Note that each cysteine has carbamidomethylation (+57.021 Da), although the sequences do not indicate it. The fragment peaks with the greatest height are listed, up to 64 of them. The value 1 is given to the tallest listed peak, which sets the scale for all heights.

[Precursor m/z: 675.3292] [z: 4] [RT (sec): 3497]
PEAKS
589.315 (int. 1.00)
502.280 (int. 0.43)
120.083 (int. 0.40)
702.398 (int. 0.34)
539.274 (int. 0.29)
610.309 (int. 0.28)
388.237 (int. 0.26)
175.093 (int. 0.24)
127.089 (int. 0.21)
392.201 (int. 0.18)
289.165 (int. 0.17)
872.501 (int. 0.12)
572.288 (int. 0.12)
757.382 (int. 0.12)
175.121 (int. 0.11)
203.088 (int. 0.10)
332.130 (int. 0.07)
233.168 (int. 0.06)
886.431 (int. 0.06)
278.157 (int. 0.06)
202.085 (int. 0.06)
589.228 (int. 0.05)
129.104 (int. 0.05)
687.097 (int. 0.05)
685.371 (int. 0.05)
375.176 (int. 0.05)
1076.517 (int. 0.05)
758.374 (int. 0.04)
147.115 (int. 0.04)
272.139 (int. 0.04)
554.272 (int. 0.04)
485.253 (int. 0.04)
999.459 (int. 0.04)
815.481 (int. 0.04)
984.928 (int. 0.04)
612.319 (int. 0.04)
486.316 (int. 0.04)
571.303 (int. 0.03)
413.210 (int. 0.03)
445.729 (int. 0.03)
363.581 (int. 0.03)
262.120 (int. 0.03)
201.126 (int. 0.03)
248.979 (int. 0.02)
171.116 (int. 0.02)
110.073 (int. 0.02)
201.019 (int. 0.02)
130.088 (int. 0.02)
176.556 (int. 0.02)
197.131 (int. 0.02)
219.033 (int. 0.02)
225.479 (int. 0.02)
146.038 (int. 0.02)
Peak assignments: 175.121 y1 +R, 289.165 y2 +N, 388.237 y3 +V, 502.280 y4 +N, 589.315 y5 +S, 702.398 y6 +L, 815.481 y7 +L, 872.501 y8 +G, 201.126 b2 +TV, 272.139 y2-NH3, 485.253 y4-NH3, 571.303 y5-H2O, 572.288 y5-NH3, 685.371 y6-NH3, 171.116 int LG, 202.085 int SN, 120.083 imm(F)
Likeliest peptide: TVDGFTDPSNSERFCLGLLSNVNR
How sure: 90%
Runners-up: none found
Calculated mass: 2697.2817 Da
Precursor error: +2.2 ppm
Intensity explained: 57%
Bond coverage: 9 of 23
Residues the ladder does not order: T1-V2, D3-L16

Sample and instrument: Taxon: Homo sapiens. For these spectra the fragmentation method was HCD.